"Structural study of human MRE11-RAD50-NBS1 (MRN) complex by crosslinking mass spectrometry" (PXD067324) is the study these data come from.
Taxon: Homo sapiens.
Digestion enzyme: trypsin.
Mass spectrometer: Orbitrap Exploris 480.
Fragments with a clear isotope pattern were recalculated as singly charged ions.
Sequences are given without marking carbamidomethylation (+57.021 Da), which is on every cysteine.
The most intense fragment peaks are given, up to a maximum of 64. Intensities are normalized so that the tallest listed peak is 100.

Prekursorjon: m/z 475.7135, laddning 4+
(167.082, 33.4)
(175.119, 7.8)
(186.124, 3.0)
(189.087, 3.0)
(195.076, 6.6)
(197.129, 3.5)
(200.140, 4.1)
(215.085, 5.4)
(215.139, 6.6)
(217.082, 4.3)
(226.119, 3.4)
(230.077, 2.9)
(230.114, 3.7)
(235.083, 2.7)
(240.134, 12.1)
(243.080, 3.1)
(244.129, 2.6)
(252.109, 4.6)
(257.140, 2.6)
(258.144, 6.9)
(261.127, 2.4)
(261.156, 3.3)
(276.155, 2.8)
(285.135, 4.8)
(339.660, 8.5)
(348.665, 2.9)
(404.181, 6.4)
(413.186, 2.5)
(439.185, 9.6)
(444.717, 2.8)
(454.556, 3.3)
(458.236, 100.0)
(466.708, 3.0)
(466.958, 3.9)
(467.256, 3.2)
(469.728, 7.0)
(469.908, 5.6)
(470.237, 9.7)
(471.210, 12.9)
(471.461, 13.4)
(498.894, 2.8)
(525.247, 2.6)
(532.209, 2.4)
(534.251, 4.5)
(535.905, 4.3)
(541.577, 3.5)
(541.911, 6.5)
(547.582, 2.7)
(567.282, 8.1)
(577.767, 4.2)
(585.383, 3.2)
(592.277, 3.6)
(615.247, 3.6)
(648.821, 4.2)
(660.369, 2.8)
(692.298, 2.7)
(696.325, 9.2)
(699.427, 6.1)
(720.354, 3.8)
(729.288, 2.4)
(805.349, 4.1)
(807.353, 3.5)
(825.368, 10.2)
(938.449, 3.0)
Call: QMEKDNSELEEKM[Dioxidation]EK (90%)
Chemical formula: C75H126N20O33S2
Explained intensity: 31%
Cleavages seen: 10 of 14
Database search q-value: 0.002
From protein: DNA repair protein RAD50 (RAD50, Q92878)
Order taken from the database: Q1-M2, E3-K4, D5-N6, E14-K15
Ions assigned:
| m/z | ion |
|---|---|
| 243.080 | b2-NH3 |
| 258.144 | y2-H2O |
| 276.155 | y2 |
| 339.660 | y5-H2O^2 |
| 348.665 | y5^2 |
| 404.181 | y6-H2O^2 |
| 413.186 | y6^2 |
| 439.185 | y3 |
| 469.728 | y7^2 |
| 471.210 | prec-H2O^4 |
| 471.461 | prec-NH3^4 |
| 525.247 | y8-H2O^2 |
| 534.251 | y8^2 |
| 547.582 | y13^3 |
| 567.282 | y4 |
| 577.767 | y9^2 |
| 615.247 | b5-NH3 |
| 692.298 | y11^2 |
| 696.325 | y5 |
| 729.288 | b6-NH3 |
| 807.353 | y6-H2O |
| 825.368 | y6 |
| 938.449 | y7 |